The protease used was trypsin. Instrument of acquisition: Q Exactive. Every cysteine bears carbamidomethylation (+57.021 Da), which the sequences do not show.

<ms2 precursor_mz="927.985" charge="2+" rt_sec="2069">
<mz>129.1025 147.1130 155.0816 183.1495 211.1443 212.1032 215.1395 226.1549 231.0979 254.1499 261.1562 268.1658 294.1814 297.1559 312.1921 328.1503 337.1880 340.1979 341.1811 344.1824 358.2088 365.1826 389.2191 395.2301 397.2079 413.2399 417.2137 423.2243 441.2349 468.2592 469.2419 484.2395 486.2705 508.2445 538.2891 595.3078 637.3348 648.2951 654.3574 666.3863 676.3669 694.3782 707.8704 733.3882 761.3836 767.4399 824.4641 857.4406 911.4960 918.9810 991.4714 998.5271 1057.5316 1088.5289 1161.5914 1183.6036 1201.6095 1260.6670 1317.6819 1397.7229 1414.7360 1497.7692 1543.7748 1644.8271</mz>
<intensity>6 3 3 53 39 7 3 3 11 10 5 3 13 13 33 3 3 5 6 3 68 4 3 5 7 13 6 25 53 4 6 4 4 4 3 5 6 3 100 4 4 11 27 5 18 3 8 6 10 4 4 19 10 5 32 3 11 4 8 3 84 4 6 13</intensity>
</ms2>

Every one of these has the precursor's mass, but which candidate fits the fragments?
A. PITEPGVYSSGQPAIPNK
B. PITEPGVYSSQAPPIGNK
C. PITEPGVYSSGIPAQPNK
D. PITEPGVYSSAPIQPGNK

PITEPGVYSSGIPAQPNK, option C. b and y ions with a match: 23 for A, 19 for B, 26 for C and 19 for D.

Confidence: 99%
Annotated peaks: 129.10 (y(1)-H2O) | 147.11 (y(1)) | 155.08 (PG internal) | 183.15 (a(2)) | 211.14 (b(2)) | 212.10 (PN internal) | 215.14 (IT internal) | 231.10 (TE internal) | 254.15 (PGV internal) | 261.16 (y(2)) | 268.17 (GIP internal) | 294.18 (b(3)-H2O) | 297.16 (PAQ internal) | 312.19 (b(3)) | 328.15 (TEP internal) | 340.20 (y(3)-H2O) | 341.18 (y(3)-NH3) | 344.18 (ITE internal) | 358.21 (y(3)) | 413.24 (a(4)) | 417.21 (PGVY internal) | 423.22 (b(4)-H2O) | 441.23 (b(4)) | 468.26 (y(4)-H2O) | 469.24 (y(4)-NH3) | 486.27 (y(4)) | 508.24 (PAQPN internal) | 538.29 (b(5)) | 595.31 (b(6)) | 637.33 (y(6)-NH3) | 654.36 (y(6)) | 666.39 (a(7)) | 676.37 (b(7)-H2O) | 694.38 (b(7)) | 707.87 (y(14)(2+)) | 767.44 (y(7)) | 824.46 (y(8)) | 857.44 (b(8)) | 911.50 (y(9)) | 918.98 (prec-H2O(2+)) | 998.53 (y(10)) | 1088.53 (b(11)) | 1161.59 (y(11)) | 1183.60 (b(12)-H2O) | 1201.61 (b(12)) | 1260.67 (y(12)) | 1317.68 (y(13)) | 1414.74 (y(14)) | 1497.77 (b(15)) | 1543.77 (y(15)) | 1644.83 (y(16))